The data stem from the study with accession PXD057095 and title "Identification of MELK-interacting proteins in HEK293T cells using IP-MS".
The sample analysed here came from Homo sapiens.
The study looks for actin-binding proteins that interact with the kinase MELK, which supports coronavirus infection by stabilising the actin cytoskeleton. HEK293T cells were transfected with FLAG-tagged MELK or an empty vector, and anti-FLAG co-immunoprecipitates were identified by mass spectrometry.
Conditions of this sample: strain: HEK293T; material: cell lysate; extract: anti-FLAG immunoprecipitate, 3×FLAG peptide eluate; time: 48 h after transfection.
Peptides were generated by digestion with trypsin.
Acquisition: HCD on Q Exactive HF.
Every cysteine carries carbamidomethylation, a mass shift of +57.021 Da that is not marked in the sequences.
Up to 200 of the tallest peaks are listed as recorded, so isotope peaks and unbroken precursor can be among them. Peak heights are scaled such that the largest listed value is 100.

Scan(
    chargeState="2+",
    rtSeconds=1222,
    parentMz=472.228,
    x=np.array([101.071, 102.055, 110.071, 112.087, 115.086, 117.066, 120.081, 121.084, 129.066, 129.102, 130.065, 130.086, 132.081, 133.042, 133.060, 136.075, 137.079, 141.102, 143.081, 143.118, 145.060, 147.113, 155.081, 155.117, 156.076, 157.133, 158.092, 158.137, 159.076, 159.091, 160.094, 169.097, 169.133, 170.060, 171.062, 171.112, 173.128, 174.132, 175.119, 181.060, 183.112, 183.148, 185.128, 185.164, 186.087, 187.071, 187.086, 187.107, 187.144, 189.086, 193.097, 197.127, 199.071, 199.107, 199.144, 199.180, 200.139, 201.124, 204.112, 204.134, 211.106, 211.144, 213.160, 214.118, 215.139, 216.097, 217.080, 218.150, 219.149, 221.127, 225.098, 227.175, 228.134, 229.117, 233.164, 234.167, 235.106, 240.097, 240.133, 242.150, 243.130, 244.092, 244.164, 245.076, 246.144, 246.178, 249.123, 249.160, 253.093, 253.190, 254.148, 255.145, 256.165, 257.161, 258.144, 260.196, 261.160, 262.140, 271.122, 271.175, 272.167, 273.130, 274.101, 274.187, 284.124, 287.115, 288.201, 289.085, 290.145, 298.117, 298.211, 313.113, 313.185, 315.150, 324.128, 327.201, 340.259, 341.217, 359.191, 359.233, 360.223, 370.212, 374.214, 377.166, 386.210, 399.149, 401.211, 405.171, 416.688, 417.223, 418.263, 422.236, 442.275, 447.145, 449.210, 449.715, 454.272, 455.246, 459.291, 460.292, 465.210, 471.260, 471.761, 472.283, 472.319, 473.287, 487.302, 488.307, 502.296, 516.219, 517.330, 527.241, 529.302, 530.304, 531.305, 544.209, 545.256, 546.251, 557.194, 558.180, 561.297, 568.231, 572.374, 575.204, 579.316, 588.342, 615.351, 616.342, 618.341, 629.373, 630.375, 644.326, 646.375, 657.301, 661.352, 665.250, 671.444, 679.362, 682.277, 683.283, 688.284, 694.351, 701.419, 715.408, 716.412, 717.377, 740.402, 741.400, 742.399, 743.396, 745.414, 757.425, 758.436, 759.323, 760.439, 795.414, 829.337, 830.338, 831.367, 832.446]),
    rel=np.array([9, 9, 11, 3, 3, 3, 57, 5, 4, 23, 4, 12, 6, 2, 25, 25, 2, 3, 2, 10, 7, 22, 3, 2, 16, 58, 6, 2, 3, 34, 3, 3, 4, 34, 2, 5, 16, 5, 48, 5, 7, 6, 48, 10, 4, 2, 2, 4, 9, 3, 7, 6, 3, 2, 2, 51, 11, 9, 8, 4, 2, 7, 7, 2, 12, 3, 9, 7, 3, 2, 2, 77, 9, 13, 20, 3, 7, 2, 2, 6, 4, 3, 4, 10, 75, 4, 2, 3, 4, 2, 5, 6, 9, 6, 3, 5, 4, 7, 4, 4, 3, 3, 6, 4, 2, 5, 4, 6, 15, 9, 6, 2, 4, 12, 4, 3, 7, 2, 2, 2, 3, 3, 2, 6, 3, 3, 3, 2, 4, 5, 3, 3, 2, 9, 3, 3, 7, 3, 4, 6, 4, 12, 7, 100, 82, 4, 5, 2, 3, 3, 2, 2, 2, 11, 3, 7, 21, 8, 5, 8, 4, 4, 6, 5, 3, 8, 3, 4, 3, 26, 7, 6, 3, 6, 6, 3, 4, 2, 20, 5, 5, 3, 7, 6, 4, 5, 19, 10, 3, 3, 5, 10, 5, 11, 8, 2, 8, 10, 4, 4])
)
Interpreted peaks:
- y1 +H, 156.076
- y2 +M, 287.115
- y3 +C, 447.145
- y4 +Q, 575.204
- y5 +L, 688.284
- y6 +A, 759.323
- b2 +IA, 185.128
- b3 +A, 256.165
- y4-H2O, 557.194
- y4-NH3, 558.180
- a2, 157.133
- Imm-Q, 101.071
- Imm-H, 110.071
- Imm-C(cam), 133.042
- a2 13C, 158.137
Best match: IAALQCMH 0.90
Modified residues: only the fixed ones | Formula: C39H66N12O11S2 | Monoisotopic mass: 942.4415 Da | Share of listed intensity explained: 11% | From protein: MMS19 nucleotide excision repair protein homolog (MMS19, Q96T76) | Residues: 972-979 | Peptide ends: one end was not made by the enzyme | Residues whose order the peaks leave open: I1-A2